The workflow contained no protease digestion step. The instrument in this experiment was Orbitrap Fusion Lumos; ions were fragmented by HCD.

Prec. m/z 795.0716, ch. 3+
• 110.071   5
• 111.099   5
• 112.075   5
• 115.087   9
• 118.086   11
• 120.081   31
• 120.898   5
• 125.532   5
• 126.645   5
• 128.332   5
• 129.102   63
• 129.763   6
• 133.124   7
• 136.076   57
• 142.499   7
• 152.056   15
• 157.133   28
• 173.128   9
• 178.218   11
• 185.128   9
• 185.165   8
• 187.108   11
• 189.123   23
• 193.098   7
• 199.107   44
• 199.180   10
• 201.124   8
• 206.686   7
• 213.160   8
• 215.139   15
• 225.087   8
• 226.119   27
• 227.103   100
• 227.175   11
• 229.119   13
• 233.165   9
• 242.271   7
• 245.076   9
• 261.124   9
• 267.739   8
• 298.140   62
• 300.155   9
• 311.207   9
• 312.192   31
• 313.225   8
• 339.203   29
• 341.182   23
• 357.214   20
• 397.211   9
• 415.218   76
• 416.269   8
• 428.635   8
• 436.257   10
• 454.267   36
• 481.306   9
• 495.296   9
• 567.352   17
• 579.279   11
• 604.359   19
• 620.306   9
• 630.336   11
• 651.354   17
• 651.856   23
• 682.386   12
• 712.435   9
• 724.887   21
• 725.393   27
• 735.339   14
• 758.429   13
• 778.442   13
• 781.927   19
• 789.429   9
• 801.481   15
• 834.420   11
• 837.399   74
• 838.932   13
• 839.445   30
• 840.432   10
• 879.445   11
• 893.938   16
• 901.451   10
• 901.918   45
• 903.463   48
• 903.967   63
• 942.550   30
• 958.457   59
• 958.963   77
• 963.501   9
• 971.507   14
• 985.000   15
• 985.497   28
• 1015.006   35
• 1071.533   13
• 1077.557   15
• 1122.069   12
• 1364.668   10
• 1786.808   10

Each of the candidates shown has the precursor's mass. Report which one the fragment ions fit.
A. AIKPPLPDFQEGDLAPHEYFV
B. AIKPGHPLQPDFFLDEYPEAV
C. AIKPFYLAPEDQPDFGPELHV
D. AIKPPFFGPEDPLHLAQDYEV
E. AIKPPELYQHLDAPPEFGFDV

B (AIKPGHPLQPDFFLDEYPEAV). How many b and y ions match? 3 for A, 12 for B, 4 for C, 5 for D and 3 for E.

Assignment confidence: high
Marked peaks: 958.963: y(16)²⁺; 415.218: y(4); 903.967: b(16)²⁺ M+1; 298.140: int. PEA; 136.076: imm Y; 903.463: b(16)²⁺; 120.081: imm F; 942.550: b(9); 339.203: int. PLQ; 985.497: b(17)²⁺ M+1; 157.133: a(2); 725.393: b(13)²⁺ M+1; 189.123: y(2); 651.856: b(12)²⁺ M+1; 724.887: b(13)²⁺; 604.359: b(6); 651.354: b(12)²⁺; 985.000: b(17)²⁺; 735.339: int. PDFFLD; 630.336: int. PGHPLQ; 118.086: y(1); 436.257: int. PLQP; 397.211: y(4)-H2O; 620.306: int. PDFFL; 185.128: b(2); 300.155: y(3)-H2O; 313.225: b(3); 110.071: imm H